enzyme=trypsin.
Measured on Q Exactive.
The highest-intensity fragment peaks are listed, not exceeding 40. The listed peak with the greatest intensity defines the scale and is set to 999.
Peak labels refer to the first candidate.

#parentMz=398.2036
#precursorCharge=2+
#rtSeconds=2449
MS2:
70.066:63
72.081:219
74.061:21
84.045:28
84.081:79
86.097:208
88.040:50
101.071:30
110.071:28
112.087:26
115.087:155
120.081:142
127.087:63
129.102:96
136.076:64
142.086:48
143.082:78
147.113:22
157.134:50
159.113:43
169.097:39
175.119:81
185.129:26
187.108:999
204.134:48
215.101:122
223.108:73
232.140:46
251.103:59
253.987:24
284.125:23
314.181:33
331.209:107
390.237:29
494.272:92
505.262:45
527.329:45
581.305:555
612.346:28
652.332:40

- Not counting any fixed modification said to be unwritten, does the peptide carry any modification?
  None.

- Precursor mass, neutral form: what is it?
  Computed: 794.393 Da. Method: (m/z − 1.00728) × 2.

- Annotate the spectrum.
  imm(V) (72.081) | a1 (88.040) | imm(R-NH3) (112.087) | imm(Y) (136.076) | y1 (175.119) | a2 (187.108) | b2 (215.101) | int. SY-CO (223.108) | y2 (232.140) | int. SY (251.103) | b3-H2O (284.125) | y3-NH3 (314.181) | y3 (331.209) | y4 (494.272) | y5 (581.305)

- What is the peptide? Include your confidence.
  DVSYVGR, 99%

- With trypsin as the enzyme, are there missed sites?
  No missed cleavages.

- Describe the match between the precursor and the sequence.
  Calculation gives m/z 398.2034, hence an error of +0.5 ppm.

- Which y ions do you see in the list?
  y1, y2, y3, y4 and y5.

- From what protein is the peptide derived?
  2-oxoglutarate dehydrogenase, mitochondrial (Ogdh1, Q8IQQ0), residues 983 to 989.